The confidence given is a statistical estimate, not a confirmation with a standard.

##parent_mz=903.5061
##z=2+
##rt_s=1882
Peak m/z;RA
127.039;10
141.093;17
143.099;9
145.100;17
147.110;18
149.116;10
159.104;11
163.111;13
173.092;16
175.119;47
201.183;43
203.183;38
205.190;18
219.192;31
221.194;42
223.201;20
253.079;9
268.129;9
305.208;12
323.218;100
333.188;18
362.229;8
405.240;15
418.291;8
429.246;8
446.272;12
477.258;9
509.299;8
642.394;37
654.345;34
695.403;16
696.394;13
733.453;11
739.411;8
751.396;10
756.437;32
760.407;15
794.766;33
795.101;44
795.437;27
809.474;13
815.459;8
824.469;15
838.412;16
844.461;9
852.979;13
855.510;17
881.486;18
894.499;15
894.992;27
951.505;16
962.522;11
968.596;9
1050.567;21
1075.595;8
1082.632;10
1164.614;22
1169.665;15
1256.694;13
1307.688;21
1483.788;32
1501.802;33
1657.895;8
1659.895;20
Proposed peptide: (itraq8)-TGSSSNLVNPVLSAR
Confidence: 0.70
Other candidates: (itraq8)-TGSSSNIVNPVLSAR 0.25
These differ only by I and L, which have the same mass.
Interpreted peaks, taking the likeliest candidate: 175.119 y_1; 333.188 y_3; 429.246 y_4-NH3; 446.272 y_4; 642.394 y_6; 739.411 y_7-NH3; 756.437 y_7; 855.510 y_8; 894.499 p-H2O^2; 894.992 p-NH3^2; 951.505 b_7; 968.596 y_9; 1050.567 b_8; 1082.632 y_10; 1164.614 b_9; 1169.665 y_11; 1256.694 y_12

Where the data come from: The sample was taken from Penaeus vannamei. Recorded for this sample: material: hepatopancreas; treatment: white spot syndrome virus infection; time: 12 h post infection. The protein sample was treated with trypsin for digestion. The instrument in this experiment was Q Exactive HF.